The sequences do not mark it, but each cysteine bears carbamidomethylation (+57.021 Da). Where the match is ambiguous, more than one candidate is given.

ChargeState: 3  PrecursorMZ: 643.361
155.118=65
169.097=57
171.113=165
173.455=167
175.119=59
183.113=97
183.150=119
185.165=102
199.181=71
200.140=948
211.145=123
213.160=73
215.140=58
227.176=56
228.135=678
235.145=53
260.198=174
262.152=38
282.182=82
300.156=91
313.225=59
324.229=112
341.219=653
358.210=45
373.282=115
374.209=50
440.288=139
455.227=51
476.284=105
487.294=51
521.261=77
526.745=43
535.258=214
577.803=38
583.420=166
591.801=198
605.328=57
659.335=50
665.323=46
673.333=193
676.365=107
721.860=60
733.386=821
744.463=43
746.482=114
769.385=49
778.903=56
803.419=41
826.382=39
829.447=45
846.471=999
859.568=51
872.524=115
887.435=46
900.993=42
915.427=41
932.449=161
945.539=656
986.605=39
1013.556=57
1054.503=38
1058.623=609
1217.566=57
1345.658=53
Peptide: KPNN(+0.98)LNSYHLYPILLK
Posterior probability: 65%
Could also be: KPN(+0.98)NLNSYHLYPILLK [30%]
Source protein: UDP-4-keto-6-deoxy-N-acetylglucosamine 4-aminotransferase (pseC, D5RFF7); Residues: 302-317; Neutral mass: 1927.061 Da
Matched peaks (first sequence):
535.258 → b9++
591.801 → b10++
673.333 → b11++
260.198 → y2+
583.420 → y5+
932.449 → b8+
373.282 → y3+
746.482 → y6+
721.860 → b12++
1345.658 → b11+
455.227 → b4+
859.568 → y7+
769.385 → b7+
665.323 → b6-NH3+
526.745 → b9-NH3++
915.427 → b8-NH3+

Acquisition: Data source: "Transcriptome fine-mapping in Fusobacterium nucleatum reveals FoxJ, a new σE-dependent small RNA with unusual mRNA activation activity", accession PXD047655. Sample from Fusobacterium nucleatum subsp. nucleatum ATCC 23726. Recorded for this sample: strain: ATCC 23726; material: cells; genome: NZ_CP028109.1. Cleavage enzyme: trypsin. The peptide ions were fragmented by HCD; the mass spectrometer was Orbitrap Fusion.